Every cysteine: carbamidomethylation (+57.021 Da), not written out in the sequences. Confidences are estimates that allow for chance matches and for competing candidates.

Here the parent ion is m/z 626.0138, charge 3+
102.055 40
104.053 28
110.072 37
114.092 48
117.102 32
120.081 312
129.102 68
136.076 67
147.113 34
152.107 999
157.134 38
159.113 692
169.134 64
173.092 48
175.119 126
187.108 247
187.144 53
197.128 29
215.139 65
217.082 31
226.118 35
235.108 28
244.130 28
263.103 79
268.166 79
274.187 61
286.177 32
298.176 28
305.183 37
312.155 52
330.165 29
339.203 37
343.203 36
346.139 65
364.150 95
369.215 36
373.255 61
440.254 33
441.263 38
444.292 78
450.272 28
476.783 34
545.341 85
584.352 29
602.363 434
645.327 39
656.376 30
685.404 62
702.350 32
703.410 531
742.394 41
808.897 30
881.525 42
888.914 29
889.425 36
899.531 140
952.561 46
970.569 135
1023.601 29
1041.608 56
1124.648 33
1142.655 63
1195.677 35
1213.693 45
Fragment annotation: 175.119 y(1) | 274.187 y(2) | 373.255 y(3) | 444.292 y(4) | 545.341 y(5) | 602.363 y(6) | 703.410 y(7) | 899.531 y(8) | 450.272 y(8)^2 | 970.569 y(9) | 1041.608 y(10) | 1142.655 y(11) | 1213.693 y(12) | 187.108 b(2) | 584.352 y(6)-H2O | 685.404 y(7)-H2O | 343.203 y(7)-H2O^2 | 881.525 y(8)-H2O | 441.263 y(8)-H2O^2 | 952.561 y(9)-H2O | 476.783 y(9)-H2O^2 | 1023.601 y(10)-H2O | 1124.648 y(11)-H2O | 1195.677 y(12)-H2O | 645.327 b(6)-H2O | 159.113 a(2) | 173.092 int(AT) | 187.144 int(TL-CO) | 197.128 int(TL-H2O) | 215.139 int(TL) | 217.082 int(DT) | 226.118 int(ATA-H2O) | 235.108 int(FD-CO) | 244.130 int(ATA) | 263.103 int(FD) | 268.166 int(AK[+68.0262]) | 286.177 int(TLA) | 298.176 int(K[+68.0262]T) | 312.155 int(DTL-H2O) | 330.165 int(DTL) | 339.203 int(AAK[+68.0262]) | 346.139 int(FDT-H2O) | 364.150 int(FDT) | 369.215 int(AK[+68.0262]T) | 440.254 int(TAAK[+68.0262]) | 120.081 immonium F
Candidate: SVFDTLATAAK[+68.0262]TGTAVVR (confidence 99%)
PTMs: crotonylation on K11; Calculated monoisotopic mass: 1875.0102 Da; Precursor mass error: +5.0 ppm; Matched intensity: 72%; Bond coverage: 13 of 17; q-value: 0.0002; Protein: L-asparaginase 2 (ansB, P00805); Residues: 274-291; Species: Escherichia coli; Precursor neutral mass: 1875.020 Da; Stretches of unproven order: S1-V2, F3-L6

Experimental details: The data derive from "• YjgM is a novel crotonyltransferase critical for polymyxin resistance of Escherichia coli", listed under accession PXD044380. The origin of the sample is Escherichia coli. Proteolytic enzyme: trypsin. Mass spectrometer Q Exactive, fragmentation HCD.